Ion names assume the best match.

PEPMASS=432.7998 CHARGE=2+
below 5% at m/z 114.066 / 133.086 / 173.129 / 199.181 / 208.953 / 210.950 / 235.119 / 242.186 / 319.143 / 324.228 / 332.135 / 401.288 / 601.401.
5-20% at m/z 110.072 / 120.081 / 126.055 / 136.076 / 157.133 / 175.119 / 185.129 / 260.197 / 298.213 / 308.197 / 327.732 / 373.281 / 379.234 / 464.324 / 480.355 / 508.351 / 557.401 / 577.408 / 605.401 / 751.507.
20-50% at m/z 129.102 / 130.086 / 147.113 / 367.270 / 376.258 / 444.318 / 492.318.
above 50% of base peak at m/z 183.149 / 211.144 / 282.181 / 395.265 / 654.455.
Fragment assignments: {"147.113": "y(1)", "260.197": "y(2)", "373.281": "y(3)", "444.318": "y(4)", "557.401": "y(5)", "654.455": "y(6)", "327.732": "y(6)(2+)", "751.507": "y(7)", "376.258": "y(7)(2+)", "211.144": "b(2)", "308.197": "b(3)", "492.318": "b(5)", "605.401": "b(6)", "129.102": "y(1)-18", "130.086": "y(1)-17", "242.186": "y(2)-18", "183.149": "a(2)", "464.324": "a(5)", "577.408": "a(6)", "157.133": "int LA-28", "185.129": "int LA", "282.181": "int PLA", "298.213": "int LAL", "379.234": "int PPLA", "395.265": "int PLAL", "508.351": "int PLALL"}
First choice: LPPLALLK (prob. 99%)
Explained intensity: 84%
Bond coverage: 7 of 7
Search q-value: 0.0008
Precursor neutral mass: 863.585 Da
Residues whose order the peaks leave open: none

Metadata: The sample is from Rattus norvegicus. Scent marks, urine or clitoral gland extracts diluted in 25 mM ammonium bicarbonate, in-solution trypsin digestion; nanoLC C18 (50 cm) 3-40% acetonitrile gradient, Q Exactive or Q Exactive HF, DDA top-10 HCD, label-free quantification. Recorded for this sample: method: nanoLC-MS/MS, data-dependent acquisition, label-free. Digestion of the proteins employed trypsin.